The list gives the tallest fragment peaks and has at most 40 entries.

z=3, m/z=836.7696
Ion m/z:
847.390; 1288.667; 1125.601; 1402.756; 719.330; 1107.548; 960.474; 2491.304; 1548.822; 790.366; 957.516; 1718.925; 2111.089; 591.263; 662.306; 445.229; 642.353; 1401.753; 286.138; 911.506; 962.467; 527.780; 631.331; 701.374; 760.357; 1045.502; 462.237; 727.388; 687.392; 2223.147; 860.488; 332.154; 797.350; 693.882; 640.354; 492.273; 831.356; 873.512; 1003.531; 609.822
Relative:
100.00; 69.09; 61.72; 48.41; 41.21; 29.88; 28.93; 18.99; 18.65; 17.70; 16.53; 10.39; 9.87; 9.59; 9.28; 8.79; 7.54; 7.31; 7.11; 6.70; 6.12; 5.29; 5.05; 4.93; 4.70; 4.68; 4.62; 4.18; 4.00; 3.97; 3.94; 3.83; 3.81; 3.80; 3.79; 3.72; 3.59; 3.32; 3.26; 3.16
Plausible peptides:
1) DVAISRPFAPAYIFLGAGAENSNK	high
Chemical formula: C114H174N30O34
Matched intensity: 74%
Cleavages seen: 14 of 23
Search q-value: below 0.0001
Species: Flavobacterium johnsoniae
Observed mass: 2507.287 Da
What each peak is: 286.14 b3, 462.24 y4, 527.78 b10²⁺, 591.26 y5, 642.35 b6, 662.31 y6, 701.37 b13²⁺, 719.33 y7, 790.37 y8, 847.39 y9, 957.52 b9, 960.47 y10, 1107.55 y11, 1125.60 b11, 1288.67 b12, 1401.75 b13, 1548.82 b14, 1718.93 b16, 2223.15 y21

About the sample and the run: This sample is of Flavobacterium johnsoniae origin. Proteins were subjected to digestion with trypsin. Instrument used: timsTOF Pro.